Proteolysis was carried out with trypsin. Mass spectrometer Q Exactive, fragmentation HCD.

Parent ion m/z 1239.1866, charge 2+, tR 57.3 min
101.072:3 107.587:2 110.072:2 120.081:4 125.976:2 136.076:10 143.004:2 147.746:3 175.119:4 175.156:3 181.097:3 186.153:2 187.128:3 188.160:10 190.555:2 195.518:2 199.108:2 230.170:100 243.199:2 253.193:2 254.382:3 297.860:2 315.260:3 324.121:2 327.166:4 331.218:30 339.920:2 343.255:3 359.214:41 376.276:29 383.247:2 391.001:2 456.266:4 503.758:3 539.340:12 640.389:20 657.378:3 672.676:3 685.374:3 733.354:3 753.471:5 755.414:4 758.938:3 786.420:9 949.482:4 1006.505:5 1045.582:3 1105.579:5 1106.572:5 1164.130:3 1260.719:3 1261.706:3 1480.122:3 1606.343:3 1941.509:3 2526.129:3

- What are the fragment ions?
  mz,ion
376.276,y1 +K(+229.16)
539.340,y2 +Y
640.389,y3 +T
753.471,y4 +I
1045.582,y6 +YE
359.214,b1 +(+229.16)-E
456.266,b2 +P
685.374,b4 +TQ
786.420,b5 +T
949.482,b6 +Y
1006.505,b7 +G
1105.579,b8 +V
331.218,a1
657.378,a4
181.097,int. PT-H2O
199.108,int. PT
327.166,int. PTQ
101.072,imm Q
136.076,imm Y
230.170,intact tag

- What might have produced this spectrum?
  (+229.16)-EPTQTYGVITLYEITYK(+229.16), 99%

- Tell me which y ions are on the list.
  y1, y2, y3, y4 and y6.

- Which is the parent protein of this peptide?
  Receptor-type tyrosine-protein phosphatase mu (Ptprm, P28828), residues 505 to 521.

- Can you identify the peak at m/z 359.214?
  m/z 359.214, ion b1, the first residue (E), charge 1+.

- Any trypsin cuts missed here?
  None present.